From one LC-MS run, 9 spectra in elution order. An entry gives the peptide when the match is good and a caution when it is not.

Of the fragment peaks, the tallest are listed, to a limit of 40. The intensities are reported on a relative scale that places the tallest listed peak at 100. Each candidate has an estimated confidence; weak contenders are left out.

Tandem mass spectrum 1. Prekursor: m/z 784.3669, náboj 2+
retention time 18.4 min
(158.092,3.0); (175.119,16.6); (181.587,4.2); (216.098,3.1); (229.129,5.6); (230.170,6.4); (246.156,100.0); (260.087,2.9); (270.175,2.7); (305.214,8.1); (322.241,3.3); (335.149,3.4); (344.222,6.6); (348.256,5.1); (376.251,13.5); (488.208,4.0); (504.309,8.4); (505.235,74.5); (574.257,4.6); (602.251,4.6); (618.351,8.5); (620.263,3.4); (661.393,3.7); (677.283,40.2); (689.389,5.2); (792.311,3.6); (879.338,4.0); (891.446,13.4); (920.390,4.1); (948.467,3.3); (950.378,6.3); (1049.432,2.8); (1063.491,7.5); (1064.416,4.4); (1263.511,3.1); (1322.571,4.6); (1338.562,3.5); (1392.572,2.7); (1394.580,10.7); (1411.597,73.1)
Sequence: (+304.21)-AQNASDGN(+0.98)SGDAR
Estimated confidence: 0.99
Assignments:
(158.092,3.0) y1-17; (175.119,16.6) y1; (181.587,4.2) ?; (216.098,3.1) ?; (229.129,5.6) y2-17; (230.170,6.4) ?; (246.156,100.0) y2; (260.087,2.9) internal-SDG; (270.175,2.7) ?; (305.214,8.1) tag ion; (322.241,3.3) ?; (335.149,3.4) ?; (344.222,6.6) ?; (348.256,5.1) a1; (376.251,13.5) b1; (488.208,4.0) y5-17; (504.309,8.4) b2; (505.235,74.5) y5; (574.257,4.6) ?; (602.251,4.6) y6-18; (618.351,8.5) b3; (620.263,3.4) y6; (661.393,3.7) a4; (677.283,40.2) y7; (689.389,5.2) b4; (792.311,3.6) y8; (879.338,4.0) y9; (891.446,13.4) b6; (920.390,4.1) ?; (948.467,3.3) b7; (950.378,6.3) y10; (1049.432,2.8) ?; (1063.491,7.5) b8; (1064.416,4.4) y11; (1263.511,3.1) ?; (1322.571,4.6) b11; (1338.562,3.5) ?; (1392.572,2.7) ?; (1394.580,10.7) ?; (1411.597,73.1) ?

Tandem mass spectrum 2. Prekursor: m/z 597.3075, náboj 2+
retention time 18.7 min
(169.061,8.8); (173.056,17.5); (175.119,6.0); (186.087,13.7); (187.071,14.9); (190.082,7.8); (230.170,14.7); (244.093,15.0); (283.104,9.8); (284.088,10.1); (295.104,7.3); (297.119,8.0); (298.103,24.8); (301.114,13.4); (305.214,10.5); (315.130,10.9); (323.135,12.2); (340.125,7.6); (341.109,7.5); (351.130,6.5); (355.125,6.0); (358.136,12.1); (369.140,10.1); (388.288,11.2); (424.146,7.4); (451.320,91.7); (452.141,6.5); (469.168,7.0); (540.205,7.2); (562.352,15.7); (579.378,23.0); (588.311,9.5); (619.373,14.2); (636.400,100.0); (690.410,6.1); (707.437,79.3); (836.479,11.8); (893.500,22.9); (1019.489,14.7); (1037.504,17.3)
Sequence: GDQGEAGQK(+304.21)
Estimated confidence: 0.99
Assignments:
(169.061,8.8) internal-GE-18; (173.056,17.5) b2; (175.119,6.0) ?; (186.087,13.7) internal-QG; (187.071,14.9) internal-GE; (190.082,7.8) ?; (230.170,14.7) ?; (244.093,15.0) internal-DQ; (283.104,9.8) b3-18; (284.088,10.1) b3-17; (295.104,7.3) ?; (297.119,8.0) internal-QGE-18; (298.103,24.8) ?; (301.114,13.4) b3; (305.214,10.5) tag ion; (315.130,10.9) internal-QGE; (323.135,12.2) ?; (340.125,7.6) b4-18; (341.109,7.5) b4-17; (351.130,6.5) ?; (355.125,6.0) ?; (358.136,12.1) b4; (369.140,10.1) ?; (388.288,11.2) ?; (424.146,7.4) ?; (451.320,91.7) y1; (452.141,6.5) ?; (469.168,7.0) b5-18; (540.205,7.2) b6-18; (562.352,15.7) y2-17; (579.378,23.0) y2; (588.311,9.5) ?; (619.373,14.2) y3-17; (636.400,100.0) y3; (690.410,6.1) y4-17; (707.437,79.3) y4; (836.479,11.8) y5; (893.500,22.9) y6; (1019.489,14.7) ?; (1037.504,17.3) ?

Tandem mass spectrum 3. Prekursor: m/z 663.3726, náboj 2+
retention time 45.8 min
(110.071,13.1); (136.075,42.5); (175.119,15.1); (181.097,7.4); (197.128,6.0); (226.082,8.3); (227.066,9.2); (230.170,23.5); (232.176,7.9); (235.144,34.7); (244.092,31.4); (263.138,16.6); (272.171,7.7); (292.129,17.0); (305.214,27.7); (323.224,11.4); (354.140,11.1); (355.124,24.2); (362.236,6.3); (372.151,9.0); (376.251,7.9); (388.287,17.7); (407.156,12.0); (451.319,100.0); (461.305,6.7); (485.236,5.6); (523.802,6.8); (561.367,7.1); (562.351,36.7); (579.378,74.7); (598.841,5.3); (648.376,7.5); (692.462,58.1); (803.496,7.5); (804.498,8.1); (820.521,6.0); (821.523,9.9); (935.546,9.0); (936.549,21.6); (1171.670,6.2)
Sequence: VYQDQLQK(+304.21)
Estimated confidence: 0.99
Assignments:
(110.071,13.1) ?; (136.075,42.5) Y immonium; (175.119,15.1) ?; (181.097,7.4) ?; (197.128,6.0) ?; (226.082,8.3) ?; (227.066,9.2) ?; (230.170,23.5) ?; (232.176,7.9) ?; (235.144,34.7) a2; (244.092,31.4) internal-QD; (263.138,16.6) b2; (272.171,7.7) ?; (292.129,17.0) internal-YQ; (305.214,27.7) tag ion; (323.224,11.4) ?; (354.140,11.1) ?; (355.124,24.2) ?; (362.236,6.3) ?; (372.151,9.0) internal-QDQ; (376.251,7.9) ?; (388.287,17.7) ?; (407.156,12.0) internal-YQD; (451.319,100.0) y1; (461.305,6.7) ?; (485.236,5.6) internal-QDQL; (523.802,6.8) ?; (561.367,7.1) y2-18; (562.351,36.7) y2-17; (579.378,74.7) y2; (598.841,5.3) ?; (648.376,7.5) ?; (692.462,58.1) y3; (803.496,7.5) y4-17; (804.498,8.1) ?; (820.521,6.0) y4; (821.523,9.9) ?; (935.546,9.0) y5; (936.549,21.6) ?; (1171.670,6.2) ?

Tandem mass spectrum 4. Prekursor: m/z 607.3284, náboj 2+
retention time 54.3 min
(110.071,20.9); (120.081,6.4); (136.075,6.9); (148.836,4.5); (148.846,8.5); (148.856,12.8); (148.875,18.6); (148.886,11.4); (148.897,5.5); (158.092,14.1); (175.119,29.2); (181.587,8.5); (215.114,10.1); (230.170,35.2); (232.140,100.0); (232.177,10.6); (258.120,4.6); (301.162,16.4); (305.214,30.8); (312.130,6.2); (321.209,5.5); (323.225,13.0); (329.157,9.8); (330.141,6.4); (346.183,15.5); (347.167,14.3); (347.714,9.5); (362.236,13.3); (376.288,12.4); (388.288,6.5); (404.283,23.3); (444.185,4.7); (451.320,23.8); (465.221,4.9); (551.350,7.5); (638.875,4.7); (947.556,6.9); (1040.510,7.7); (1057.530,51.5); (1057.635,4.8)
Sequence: (+304.21)-VFTTNN(+0.98)GR
Estimated confidence: 0.95
Assignments:
(110.071,20.9) ?; (120.081,6.4) F immonium; (136.075,6.9) ?; (148.836,4.5) ?; (148.846,8.5) ?; (148.856,12.8) ?; (148.875,18.6) ?; (148.886,11.4) ?; (148.897,5.5) ?; (158.092,14.1) y1-17; (175.119,29.2) y1; (181.587,8.5) ?; (215.114,10.1) y2-17; (230.170,35.2) ?; (232.140,100.0) y2; (232.177,10.6) ?; (258.120,4.6) ?; (301.162,16.4) ?; (305.214,30.8) tag ion; (312.130,6.2) ?; (321.209,5.5) ?; (323.225,13.0) ?; (329.157,9.8) y3-18; (330.141,6.4) y3-17; (346.183,15.5) ?; (347.167,14.3) y3; (347.714,9.5) ?; (362.236,13.3) ?; (376.288,12.4) a1; (388.288,6.5) ?; (404.283,23.3) b1; (444.185,4.7) y4-17; (451.320,23.8) ?; (465.221,4.9) ?; (551.350,7.5) b2; (638.875,4.7) ?; (947.556,6.9) ?; (1040.510,7.7) ?; (1057.530,51.5) ?; (1057.635,4.8) ?

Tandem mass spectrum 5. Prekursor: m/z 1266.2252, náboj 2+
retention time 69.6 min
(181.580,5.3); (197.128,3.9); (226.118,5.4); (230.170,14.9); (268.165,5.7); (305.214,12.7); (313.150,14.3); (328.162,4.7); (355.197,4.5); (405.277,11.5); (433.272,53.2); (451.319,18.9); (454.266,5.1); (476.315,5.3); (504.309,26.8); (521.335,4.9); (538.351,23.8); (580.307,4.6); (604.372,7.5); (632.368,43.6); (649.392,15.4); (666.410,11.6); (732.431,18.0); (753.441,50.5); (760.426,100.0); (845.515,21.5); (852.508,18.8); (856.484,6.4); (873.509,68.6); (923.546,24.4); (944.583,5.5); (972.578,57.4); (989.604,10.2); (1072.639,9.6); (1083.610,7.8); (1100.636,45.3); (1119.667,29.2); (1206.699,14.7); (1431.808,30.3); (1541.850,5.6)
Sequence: (+304.21)-QAQQIVQPQSPVAVSQSK(+304.21)
Estimated confidence: 0.99
Assignments:
(181.580,5.3) ?; (197.128,3.9) internal-PV; (226.118,5.4) internal-QP; (230.170,14.9) ?; (268.165,5.7) internal-PVA; (305.214,12.7) tag ion; (313.150,14.3) internal-PQS; (328.162,4.7) internal-AQQ; (355.197,4.5) internal-SPVA; (405.277,11.5) a1; (433.272,53.2) b1; (451.319,18.9) y1; (454.266,5.1) internal-PVAVS; (476.315,5.3) a2; (504.309,26.8) b2; (521.335,4.9) ?; (538.351,23.8) y2; (580.307,4.6) internal-PQSPVA; (604.372,7.5) a3; (632.368,43.6) b3; (649.392,15.4) ?; (666.410,11.6) y3; (732.431,18.0) a4; (753.441,50.5) y4; (760.426,100.0) b4; (845.515,21.5) a5; (852.508,18.8) y5; (856.484,6.4) b5-17; (873.509,68.6) b5; (923.546,24.4) y6; (944.583,5.5) a6; (972.578,57.4) b6; (989.604,10.2) ?; (1072.639,9.6) a7; (1083.610,7.8) b7-17; (1100.636,45.3) b7; (1119.667,29.2) y8; (1206.699,14.7) y9; (1431.808,30.3) y11; (1541.850,5.6) y12-18

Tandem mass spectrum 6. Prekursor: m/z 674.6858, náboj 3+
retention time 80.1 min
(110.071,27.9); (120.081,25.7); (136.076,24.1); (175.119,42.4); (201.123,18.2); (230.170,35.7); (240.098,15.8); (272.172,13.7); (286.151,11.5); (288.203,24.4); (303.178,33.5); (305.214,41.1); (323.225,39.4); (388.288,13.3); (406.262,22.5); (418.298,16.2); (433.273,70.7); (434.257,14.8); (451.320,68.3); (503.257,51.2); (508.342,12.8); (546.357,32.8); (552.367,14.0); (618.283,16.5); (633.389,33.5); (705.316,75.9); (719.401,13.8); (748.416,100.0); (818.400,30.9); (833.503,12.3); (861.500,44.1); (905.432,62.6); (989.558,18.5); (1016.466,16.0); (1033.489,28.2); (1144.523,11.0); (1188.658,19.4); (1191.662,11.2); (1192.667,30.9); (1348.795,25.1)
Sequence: (+304.21)-QISN(+0.98)LQQSISDAEQR
Estimated confidence: 0.99
Assignments:
(110.071,27.9) ?; (120.081,25.7) ?; (136.076,24.1) ?; (175.119,42.4) y1; (201.123,18.2) internal-IS; (230.170,35.7) ?; (240.098,15.8) ?; (272.172,13.7) ?; (286.151,11.5) y2-17; (288.203,24.4) ?; (303.178,33.5) y2; (305.214,41.1) tag ion; (323.225,39.4) ?; (388.288,13.3) ?; (406.262,22.5) ?; (418.298,16.2) ?; (433.273,70.7) b1; (434.257,14.8) ?; (451.320,68.3) ?; (503.257,51.2) y4; (508.342,12.8) ?; (546.357,32.8) b2; (552.367,14.0) ?; (618.283,16.5) y5; (633.389,33.5) b3; (705.316,75.9) y6; (719.401,13.8) ?; (748.416,100.0) b4; (818.400,30.9) y7; (833.503,12.3) a5; (861.500,44.1) b5; (905.432,62.6) y8; (989.558,18.5) b6; (1016.466,16.0) y9-17; (1033.489,28.2) y9; (1144.523,11.0) y10-17; (1188.658,19.4) ?; (1191.662,11.2) ?; (1192.667,30.9) ?; (1348.795,25.1) ?

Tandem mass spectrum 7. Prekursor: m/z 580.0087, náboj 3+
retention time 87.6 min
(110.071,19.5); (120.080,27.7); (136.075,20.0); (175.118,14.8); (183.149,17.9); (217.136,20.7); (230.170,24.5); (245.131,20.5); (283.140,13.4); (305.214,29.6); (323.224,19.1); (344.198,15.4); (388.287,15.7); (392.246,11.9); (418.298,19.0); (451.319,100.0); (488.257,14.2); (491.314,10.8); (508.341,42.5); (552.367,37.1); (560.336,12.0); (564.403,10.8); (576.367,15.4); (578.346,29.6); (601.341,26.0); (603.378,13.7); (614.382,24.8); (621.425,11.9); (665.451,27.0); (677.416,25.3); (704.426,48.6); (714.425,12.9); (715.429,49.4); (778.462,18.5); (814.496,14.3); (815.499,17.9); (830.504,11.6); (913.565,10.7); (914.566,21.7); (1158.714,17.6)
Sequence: (+304.21)-SVSVTPFTYK(+304.21) with an M+1 precursor
Estimated confidence: 0.99
Assignments:
(110.071,19.5) ?; (120.080,27.7) F immonium; (136.075,20.0) Y immonium; (175.118,14.8) ?; (183.149,17.9) ?; (217.136,20.7) ?; (230.170,24.5) ?; (245.131,20.5) ?; (283.140,13.4) ?; (305.214,29.6) tag ion; (323.224,19.1) ?; (344.198,15.4) ?; (388.287,15.7) ?; (392.246,11.9) b1; (418.298,19.0) ?; (451.319,100.0) y1; (488.257,14.2) ?; (491.314,10.8) b2; (508.341,42.5) ?; (552.367,37.1) ?; (560.336,12.0) b3-18; (564.403,10.8) ?; (576.367,15.4) ?; (578.346,29.6) b3; (601.341,26.0) ?; (603.378,13.7) ?; (614.382,24.8) y2; (621.425,11.9) ?; (665.451,27.0) ?; (677.416,25.3) b4; (704.426,48.6) ?; (714.425,12.9) ?; (715.429,49.4) y3; (778.462,18.5) b5; (814.496,14.3) ?; (815.499,17.9) ?; (830.504,11.6) ?; (913.565,10.7) ?; (914.566,21.7) ?; (1158.714,17.6) ?

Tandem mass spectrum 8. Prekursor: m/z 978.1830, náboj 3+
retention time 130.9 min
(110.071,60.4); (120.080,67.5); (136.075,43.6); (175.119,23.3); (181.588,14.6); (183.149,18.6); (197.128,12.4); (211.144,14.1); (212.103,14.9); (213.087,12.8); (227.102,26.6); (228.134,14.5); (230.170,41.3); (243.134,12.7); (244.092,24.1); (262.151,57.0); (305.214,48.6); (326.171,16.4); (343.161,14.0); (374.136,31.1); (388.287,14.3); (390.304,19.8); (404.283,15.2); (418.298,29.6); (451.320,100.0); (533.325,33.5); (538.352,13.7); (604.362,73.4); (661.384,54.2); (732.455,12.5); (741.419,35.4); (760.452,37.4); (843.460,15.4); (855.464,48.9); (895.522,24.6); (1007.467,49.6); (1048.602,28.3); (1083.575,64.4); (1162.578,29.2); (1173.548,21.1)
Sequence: (+304.21)-IDQVPIIDVMINDFGDQNQK(+304.21), carrying a sodium ion in place of a proton (+21.982 Da) at an undetermined site
Estimated confidence: 0.40
Next best: none of these 0.60
Assignments:
(110.071,60.4) ?; (120.080,67.5) F immonium; (136.075,43.6) ?; (175.119,23.3) ?; (181.588,14.6) ?; (183.149,18.6) ?; (197.128,12.4) ?; (211.144,14.1) ?; (212.103,14.9) ?; (213.087,12.8) ?; (227.102,26.6) ?; (228.134,14.5) ?; (230.170,41.3) ?; (243.134,12.7) ?; (244.092,24.1) ?; (262.151,57.0) ?; (305.214,48.6) tag ion; (326.171,16.4) ?; (343.161,14.0) internal-DQV; (374.136,31.1) ?; (388.287,14.3) ?; (390.304,19.8) a1; (404.283,15.2) ?; (418.298,29.6) b1; (451.320,100.0) y1; (533.325,33.5) b2; (538.352,13.7) ?; (604.362,73.4) ?; (661.384,54.2) b3; (732.455,12.5) a4; (741.419,35.4) ?; (760.452,37.4) b4; (843.460,15.4) ?; (855.464,48.9) ?; (895.522,24.6) ?; (1007.467,49.6) ?; (1048.602,28.3) ?; (1083.575,64.4) ?; (1162.578,29.2) y7; (1173.548,21.1) ?

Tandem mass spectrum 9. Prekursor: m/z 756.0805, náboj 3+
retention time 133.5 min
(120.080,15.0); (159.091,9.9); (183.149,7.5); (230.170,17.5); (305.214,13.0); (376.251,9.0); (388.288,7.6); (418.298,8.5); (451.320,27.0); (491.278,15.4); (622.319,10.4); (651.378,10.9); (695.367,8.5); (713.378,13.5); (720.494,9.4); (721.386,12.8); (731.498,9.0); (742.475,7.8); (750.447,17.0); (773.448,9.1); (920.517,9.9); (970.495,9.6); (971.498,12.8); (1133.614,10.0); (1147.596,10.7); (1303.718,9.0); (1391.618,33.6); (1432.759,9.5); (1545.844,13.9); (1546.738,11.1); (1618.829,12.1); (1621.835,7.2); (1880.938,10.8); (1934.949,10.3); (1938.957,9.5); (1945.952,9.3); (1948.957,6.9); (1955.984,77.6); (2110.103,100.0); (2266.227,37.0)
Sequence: (+304.21)-ADMVIEAVFEDLGVK(+304.21) and a sodium ion in place of a proton (+21.982 Da), position not fixed by the fragments
Estimated confidence: 0.90
Assignments:
(120.080,15.0) F immonium; (159.091,9.9) ?; (183.149,7.5) ?; (230.170,17.5) ?; (305.214,13.0) tag ion; (376.251,9.0) b1; (388.288,7.6) ?; (418.298,8.5) ?; (451.320,27.0) y1; (491.278,15.4) b2; (622.319,10.4) b3; (651.378,10.9) ?; (695.367,8.5) ?; (713.378,13.5) ?; (720.494,9.4) y4; (721.386,12.8) b4; (731.498,9.0) ?; (742.475,7.8) ?; (750.447,17.0) ?; (773.448,9.1) ?; (920.517,9.9) ?; (970.495,9.6) ?; (971.498,12.8) ?; (1133.614,10.0) b8; (1147.596,10.7) ?; (1303.718,9.0) y9; (1391.618,33.6) ?; (1432.759,9.5) y10; (1545.844,13.9) y11; (1546.738,11.1) b11; (1618.829,12.1) ?; (1621.835,7.2) ?; (1880.938,10.8) ?; (1934.949,10.3) ?; (1938.957,9.5) ?; (1945.952,9.3) ?; (1948.957,6.9) ?; (1955.984,77.6) ?; (2110.103,100.0) ?; (2266.227,37.0) precursor

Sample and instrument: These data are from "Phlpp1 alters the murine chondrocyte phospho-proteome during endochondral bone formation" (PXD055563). Sampled organism(s): Mus musculus. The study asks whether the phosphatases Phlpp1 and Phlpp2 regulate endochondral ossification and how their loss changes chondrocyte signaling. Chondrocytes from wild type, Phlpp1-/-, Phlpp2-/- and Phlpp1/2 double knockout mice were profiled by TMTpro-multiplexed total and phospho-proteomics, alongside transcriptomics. Experimental condition: material: chondrocytes; extract: total protein (unenriched); fraction: 06. The peptides come from proteins digested with trypsin. MS/MS acquired on Orbitrap Fusion Lumos.